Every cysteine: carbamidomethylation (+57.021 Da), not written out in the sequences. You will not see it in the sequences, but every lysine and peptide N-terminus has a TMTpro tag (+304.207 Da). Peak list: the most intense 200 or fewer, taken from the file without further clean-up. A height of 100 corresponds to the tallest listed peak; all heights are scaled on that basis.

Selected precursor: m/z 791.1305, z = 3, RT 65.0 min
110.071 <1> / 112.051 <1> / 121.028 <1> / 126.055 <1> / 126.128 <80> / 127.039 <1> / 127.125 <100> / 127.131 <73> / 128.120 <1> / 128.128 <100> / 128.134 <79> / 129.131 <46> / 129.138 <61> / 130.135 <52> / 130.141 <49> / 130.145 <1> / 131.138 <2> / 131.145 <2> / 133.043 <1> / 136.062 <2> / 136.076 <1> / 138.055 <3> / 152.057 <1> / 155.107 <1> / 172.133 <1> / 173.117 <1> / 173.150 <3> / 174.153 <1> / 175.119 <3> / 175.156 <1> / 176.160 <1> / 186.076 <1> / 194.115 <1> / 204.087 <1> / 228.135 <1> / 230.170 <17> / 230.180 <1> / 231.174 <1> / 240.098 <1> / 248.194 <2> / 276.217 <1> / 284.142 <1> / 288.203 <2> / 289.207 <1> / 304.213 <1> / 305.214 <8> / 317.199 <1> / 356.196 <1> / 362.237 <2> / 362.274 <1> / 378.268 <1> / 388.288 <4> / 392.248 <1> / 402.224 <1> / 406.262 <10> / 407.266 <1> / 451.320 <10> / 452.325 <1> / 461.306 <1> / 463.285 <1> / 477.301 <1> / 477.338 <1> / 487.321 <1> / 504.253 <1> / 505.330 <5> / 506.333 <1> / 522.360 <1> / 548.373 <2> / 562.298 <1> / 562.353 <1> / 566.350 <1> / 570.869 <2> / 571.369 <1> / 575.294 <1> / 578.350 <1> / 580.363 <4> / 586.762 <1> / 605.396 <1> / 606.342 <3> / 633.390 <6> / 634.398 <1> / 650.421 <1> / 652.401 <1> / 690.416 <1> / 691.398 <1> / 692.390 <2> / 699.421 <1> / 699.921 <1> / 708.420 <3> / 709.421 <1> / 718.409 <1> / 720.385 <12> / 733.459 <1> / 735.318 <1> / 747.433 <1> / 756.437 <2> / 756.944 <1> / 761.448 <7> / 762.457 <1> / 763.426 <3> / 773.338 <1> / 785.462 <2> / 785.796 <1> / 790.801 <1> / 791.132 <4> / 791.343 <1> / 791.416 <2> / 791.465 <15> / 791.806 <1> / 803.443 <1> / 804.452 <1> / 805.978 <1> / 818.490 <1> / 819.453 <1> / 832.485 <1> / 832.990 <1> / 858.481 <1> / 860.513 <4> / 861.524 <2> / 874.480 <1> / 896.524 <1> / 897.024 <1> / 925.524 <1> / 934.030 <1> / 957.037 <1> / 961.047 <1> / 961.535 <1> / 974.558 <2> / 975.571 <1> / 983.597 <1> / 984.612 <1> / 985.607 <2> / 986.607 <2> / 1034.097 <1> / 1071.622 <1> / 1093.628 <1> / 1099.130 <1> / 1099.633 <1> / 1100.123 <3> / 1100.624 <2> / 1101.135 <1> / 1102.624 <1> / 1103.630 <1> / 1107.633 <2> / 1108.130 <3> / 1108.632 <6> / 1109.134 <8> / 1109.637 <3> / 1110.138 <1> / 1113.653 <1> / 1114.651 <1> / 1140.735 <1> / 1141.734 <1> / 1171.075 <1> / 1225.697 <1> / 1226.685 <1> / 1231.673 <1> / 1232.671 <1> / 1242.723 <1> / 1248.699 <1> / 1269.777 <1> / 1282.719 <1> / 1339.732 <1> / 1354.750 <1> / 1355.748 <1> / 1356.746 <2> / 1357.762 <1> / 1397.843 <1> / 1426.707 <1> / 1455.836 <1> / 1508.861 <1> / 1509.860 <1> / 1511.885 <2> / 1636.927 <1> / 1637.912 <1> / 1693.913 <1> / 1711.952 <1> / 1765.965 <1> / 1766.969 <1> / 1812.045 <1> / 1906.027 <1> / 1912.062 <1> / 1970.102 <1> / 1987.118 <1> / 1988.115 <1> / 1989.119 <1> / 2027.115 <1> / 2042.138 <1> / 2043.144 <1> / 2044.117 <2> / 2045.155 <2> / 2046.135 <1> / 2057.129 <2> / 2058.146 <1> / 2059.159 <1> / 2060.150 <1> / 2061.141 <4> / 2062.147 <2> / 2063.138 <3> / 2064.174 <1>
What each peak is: 126.128 (tag reporter), 127.125 (tag reporter), 127.131 (tag reporter), 128.128 (tag reporter), 128.134 (tag reporter), 129.131 (tag reporter), 129.138 (tag reporter), 130.135 (tag reporter), 130.141 (tag reporter), 130.145 (tag reporter), 131.138 (tag reporter), 131.145 (tag reporter), 305.214 (whole tag), 356.196 (int VQQ), 378.268 (a1), 406.262 (b1), 407.266 (b1 isotope), 451.320 (y1), 452.325 (y1 isotope), 477.338 (a2), 487.321 (b2-H2O), 505.330 (b2), 506.333 (b2 isotope), 562.353 (y2-H2O), 570.869 (y4 2+), 571.369 (y4 2+ isotope), 580.363 (y2), 605.396 (a3), 633.390 (b3), 634.398 (b3 isotope), 690.416 (y3-H2O), 691.398 (y3-NH3), 699.421 (y6 2+), 699.921 (y6 2+ isotope), 708.420 (y3), 709.421 (y3 isotope), 747.433 (y7-H2O 2+), 756.437 (y7 2+), 756.944 (y7 2+ isotope), 761.448 (b4), 762.457 (b4 isotope), 785.462 (p-NH3 3+), 785.796 (p-NH3 3+ isotope), 791.132 (p 3+), 804.452 (int NQEK), 805.978 (y8 2+), 819.453 (int EKQE), 832.485 (b9 2+), 832.990 (b9 2+ isotope), 860.513 (b5), 861.524 (b5 isotope), 896.524 (b10 2+), 897.024 (b10 2+ isotope), 925.524 (y10-NH3 2+), 934.030 (y10 2+), 961.047 (b11 2+), 974.558 (b6), 1102.624 (b7), 1103.630 (b7 isotope), 1140.735 (y4), 1141.734 (y4 isotope), 1231.673 (b8), 1232.671 (b8 isotope), 1269.777 (y5), 1397.843 (y6), 1511.885 (y7)
Possible identities:
1. TVQQVNQEKQEK (confidence 99%)
Monoisotopic mass: 2370.3689 Da
Error: +0.3 ppm
Cleavages seen: 11 of 11
Source protein: DNA repair protein RAD50 (RAD50, Q92878)
Taxon: Homo sapiens

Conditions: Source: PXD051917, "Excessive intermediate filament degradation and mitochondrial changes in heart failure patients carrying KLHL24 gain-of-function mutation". Sample origin: Homo sapiens. The protease here was trypsin. Acquisition details: instrument Orbitrap Exploris 480, fragmentation HCD.